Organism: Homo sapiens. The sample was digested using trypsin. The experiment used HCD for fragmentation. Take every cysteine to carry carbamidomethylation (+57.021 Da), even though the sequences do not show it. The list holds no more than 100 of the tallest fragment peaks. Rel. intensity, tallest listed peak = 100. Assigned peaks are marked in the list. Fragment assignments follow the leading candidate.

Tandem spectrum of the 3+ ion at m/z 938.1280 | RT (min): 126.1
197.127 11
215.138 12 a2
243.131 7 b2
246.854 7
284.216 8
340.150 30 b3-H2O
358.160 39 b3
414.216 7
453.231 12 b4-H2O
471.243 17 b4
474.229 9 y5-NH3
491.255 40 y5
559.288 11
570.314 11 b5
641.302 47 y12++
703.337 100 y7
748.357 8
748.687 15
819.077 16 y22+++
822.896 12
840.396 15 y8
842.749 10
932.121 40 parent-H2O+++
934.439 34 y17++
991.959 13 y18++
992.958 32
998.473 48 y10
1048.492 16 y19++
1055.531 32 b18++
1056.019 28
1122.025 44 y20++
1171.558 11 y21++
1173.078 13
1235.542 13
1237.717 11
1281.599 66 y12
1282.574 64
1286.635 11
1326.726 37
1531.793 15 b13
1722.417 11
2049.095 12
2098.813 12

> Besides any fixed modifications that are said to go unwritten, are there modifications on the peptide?
No modifications to list.

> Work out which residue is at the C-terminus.
That is arginine (R).

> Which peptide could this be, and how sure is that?
ELDLVFLDHSYAKPWSAHPDASSAR
Confidence: 99%